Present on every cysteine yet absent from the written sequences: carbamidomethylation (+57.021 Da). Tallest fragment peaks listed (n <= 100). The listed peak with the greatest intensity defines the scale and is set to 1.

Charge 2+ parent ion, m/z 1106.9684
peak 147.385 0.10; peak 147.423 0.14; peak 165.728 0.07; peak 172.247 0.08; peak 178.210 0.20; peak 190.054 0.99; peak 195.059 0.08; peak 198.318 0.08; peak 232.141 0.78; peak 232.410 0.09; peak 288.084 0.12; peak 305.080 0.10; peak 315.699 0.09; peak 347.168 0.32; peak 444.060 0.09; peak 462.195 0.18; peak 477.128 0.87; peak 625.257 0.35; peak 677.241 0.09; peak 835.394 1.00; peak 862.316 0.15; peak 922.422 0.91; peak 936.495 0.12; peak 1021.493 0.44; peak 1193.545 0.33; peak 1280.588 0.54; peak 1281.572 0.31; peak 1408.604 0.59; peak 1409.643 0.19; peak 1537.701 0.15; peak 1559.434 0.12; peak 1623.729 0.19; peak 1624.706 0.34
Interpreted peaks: 232.141 [y2+ +GR], 347.168 [y3+ +D], 462.195 [y4+ +D], 625.257 [y5+ +Y], 835.394 [y7+ +PI], 922.422 [y8+ +S], 1021.493 [y9+ +V], 1193.545 [y11+ +GD], 1280.588 [y12+ +S], 1623.729 [y16+], 190.054 [b1+ +[Acetyl]-M[Oxidation]], 305.080 [b2+ +D], 477.128 [b4+ +GD], 677.241 [b6+ +LS], 862.316 [b8+ +QG], 288.084 [int DGD]
Best candidate: [Acetyl]-M[Oxidation]DGDLSQGASGDVSPIYDDGR
Confidence: 0.99
Next best: none
Molecular formula: C89H137N25O39S
Theoretical neutral mass: 2211.9226 Da
Error: -0.2 ppm
Intensity explained: 72%
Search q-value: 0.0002
Taxon: Trichoplusia ni
Neutral mass: 2211.922 Da
Order not shown by the fragments: G3-D4, Q7-G8, G11-D12, P15-I16, G20-R21

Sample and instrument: The study covers Spodoptera frugiperda and Trichoplusia ni. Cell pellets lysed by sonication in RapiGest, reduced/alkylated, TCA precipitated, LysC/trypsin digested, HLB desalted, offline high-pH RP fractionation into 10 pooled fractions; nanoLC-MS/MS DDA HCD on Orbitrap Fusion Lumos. Experimental condition: strain: High Five; material: cells; extract: tryptic peptides, high pH reversed-phase prefractionated; method: MaxQuant Andromeda peak list, HCD FTMS. The proteins had been digested by trypsin. Where isotope peaks gave a fragment's charge, it was converted to its singly charged m/z.